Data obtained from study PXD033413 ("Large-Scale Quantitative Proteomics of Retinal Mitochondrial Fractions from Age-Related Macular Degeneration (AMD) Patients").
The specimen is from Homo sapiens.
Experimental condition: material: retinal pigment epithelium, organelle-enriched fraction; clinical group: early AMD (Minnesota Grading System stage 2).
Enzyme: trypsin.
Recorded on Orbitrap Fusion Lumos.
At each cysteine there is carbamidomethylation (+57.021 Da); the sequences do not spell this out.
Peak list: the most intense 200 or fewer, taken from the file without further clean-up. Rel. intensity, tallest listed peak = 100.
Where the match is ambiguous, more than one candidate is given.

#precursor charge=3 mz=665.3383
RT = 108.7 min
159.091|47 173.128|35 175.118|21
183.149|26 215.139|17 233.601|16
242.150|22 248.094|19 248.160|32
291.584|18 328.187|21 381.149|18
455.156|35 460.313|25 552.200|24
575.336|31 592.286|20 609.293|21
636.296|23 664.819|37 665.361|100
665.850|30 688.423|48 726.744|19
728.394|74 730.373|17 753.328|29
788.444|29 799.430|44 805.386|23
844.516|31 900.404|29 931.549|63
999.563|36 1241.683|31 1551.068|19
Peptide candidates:
  LQDQHMFYSGVIDVITK | 99%
Modifications: none
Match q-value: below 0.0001
Protein match: Solute carrier family 25 member 32 (SLC25A32, Q9H2D1)
Protein positions: 252-268
Neutral mass: 1992.993 Da
Order not fixed by the main ion series: L1-Q2, D3-M6, G10-V11, V14-I15, T16-K17
Assignments:
b2	242.150
y2	248.160
internal-VID	328.187
internal-DQH	381.149
y4	460.313
y5	575.336
y6	688.423
b6	753.328
y8	844.516
b7	900.404
y9	931.549
y11	1241.683